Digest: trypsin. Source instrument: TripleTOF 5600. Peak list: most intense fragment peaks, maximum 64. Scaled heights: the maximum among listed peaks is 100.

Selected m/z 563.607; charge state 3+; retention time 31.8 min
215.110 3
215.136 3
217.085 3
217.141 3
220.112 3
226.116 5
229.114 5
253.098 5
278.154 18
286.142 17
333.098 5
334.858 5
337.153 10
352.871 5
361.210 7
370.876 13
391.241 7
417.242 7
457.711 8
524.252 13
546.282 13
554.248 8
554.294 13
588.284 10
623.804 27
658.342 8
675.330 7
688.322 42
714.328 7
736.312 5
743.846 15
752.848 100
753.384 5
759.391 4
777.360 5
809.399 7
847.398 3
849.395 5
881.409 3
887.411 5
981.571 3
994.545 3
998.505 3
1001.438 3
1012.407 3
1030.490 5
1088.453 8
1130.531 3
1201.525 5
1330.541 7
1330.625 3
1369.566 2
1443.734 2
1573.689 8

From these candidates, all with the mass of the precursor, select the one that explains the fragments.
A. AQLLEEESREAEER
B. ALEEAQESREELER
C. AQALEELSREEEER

Answer: B
Matching the b and y ions to the spectrum gives 1 for A, 9 for B and 3 for C.

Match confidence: 0.99
Assigned peaks: 417.242: y3 | 524.252: y8²⁺ | 546.282: y4 | 588.284: y9²⁺ | 623.804: y10²⁺ | 675.330: y5 | 688.322: y11²⁺ | 743.846: y12-H2O²⁺ | 752.848: y12²⁺ | 809.399: y13²⁺ | 1030.490: y8-NH3